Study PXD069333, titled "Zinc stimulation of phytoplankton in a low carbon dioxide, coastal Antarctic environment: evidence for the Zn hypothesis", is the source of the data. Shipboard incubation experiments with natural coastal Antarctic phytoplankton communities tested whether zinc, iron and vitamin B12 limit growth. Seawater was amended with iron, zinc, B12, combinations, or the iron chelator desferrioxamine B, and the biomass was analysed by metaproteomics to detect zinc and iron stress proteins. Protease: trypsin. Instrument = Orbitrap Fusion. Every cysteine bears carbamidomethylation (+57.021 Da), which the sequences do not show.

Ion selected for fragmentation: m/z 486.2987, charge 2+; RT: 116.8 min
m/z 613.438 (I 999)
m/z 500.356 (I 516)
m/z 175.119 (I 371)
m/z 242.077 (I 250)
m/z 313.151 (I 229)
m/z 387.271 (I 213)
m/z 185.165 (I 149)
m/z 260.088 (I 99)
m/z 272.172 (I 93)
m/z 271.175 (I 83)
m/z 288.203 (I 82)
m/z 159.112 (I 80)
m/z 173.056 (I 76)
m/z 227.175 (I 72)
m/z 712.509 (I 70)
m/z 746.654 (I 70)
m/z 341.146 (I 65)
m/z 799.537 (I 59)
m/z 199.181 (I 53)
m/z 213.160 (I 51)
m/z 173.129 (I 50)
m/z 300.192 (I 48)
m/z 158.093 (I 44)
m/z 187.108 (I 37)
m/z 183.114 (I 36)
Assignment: GDSVILVLR
Reliability: 50%
Alternatives: GDSVIIVLR (50%)
Fragment assignments, assuming the first: 158.09 -> y1-17 | 159.11 -> int SV-28 | 173.06 -> b2 | 175.12 -> y1 | 185.17 -> int VI-28 | 187.11 -> int SV | 199.18 -> int IL-28 | 213.16 -> int VI | 227.18 -> int IL | 242.08 -> b3-18 | 260.09 -> b3 | 271.18 -> y2-17 | 288.20 -> y2 | 300.19 -> int SVI | 341.15 -> b4-18 | 387.27 -> y3 | 500.36 -> y4 | 613.44 -> y5 | 712.51 -> y6 | 799.54 -> y7